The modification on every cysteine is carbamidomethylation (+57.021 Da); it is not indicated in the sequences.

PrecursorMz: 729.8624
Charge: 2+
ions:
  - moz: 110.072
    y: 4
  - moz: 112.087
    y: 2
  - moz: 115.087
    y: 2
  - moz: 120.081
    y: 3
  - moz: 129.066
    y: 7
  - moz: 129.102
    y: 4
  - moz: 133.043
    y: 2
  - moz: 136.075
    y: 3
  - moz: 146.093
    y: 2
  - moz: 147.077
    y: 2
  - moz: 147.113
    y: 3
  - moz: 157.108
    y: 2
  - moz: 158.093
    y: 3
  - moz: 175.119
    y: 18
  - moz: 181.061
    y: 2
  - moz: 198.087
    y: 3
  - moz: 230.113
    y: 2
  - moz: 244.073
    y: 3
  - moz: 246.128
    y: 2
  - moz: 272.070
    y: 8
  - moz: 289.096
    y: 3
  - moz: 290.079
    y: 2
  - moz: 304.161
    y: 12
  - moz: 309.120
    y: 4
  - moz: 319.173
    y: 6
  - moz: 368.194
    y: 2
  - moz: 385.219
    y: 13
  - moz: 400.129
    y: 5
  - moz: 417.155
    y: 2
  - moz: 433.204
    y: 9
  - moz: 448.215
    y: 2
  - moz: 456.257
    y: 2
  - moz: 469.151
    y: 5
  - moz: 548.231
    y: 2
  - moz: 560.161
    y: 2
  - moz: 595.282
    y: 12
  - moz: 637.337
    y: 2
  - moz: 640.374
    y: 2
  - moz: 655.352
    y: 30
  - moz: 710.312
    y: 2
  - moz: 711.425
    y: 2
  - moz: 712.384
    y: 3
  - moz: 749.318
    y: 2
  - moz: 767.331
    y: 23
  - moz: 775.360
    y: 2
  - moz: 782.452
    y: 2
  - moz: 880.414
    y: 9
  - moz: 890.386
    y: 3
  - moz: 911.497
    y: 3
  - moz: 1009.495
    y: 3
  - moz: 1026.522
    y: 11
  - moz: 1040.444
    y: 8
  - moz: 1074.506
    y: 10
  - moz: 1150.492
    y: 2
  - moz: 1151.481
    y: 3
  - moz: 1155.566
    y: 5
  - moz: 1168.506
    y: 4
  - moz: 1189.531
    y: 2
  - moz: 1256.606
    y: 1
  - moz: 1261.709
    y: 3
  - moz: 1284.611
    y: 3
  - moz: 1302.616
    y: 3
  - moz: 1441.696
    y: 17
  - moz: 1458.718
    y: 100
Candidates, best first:
1. RLDAIAAAEDEER: 99%
PTMs: none | Explained intensity: 51% | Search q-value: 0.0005 | Precursor neutral mass: 1457.710 Da
Fragment assignments:
112.087 Imm-R-NH3
157.108 y1-H2O
158.093 y1-NH3
175.119 y1
304.161 y2
368.194 b3-NH3
385.219 b3
433.204 y3
456.257 b4
548.231 y4
640.374 b6
782.452 b8
890.386 y8
911.497 b9
1009.495 b10-NH3
1026.522 b10
1074.506 y10
1155.566 b11
1189.531 y11
1256.606 a12
1284.611 b12
1302.616 y12
1458.718 precursor

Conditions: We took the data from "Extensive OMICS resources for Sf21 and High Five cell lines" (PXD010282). Species listed for the study: Spodoptera frugiperda and Trichoplusia ni. Sample conditions: strain: Sf21; material: cells; extract: tryptic peptides, high pH reversed-phase prefractionated; method: MaxQuant Andromeda peak list, HCD FTMS. The protease here was trypsin. Fragment m/z values are singly charged equivalents where a charge could be assigned, and as recorded otherwise.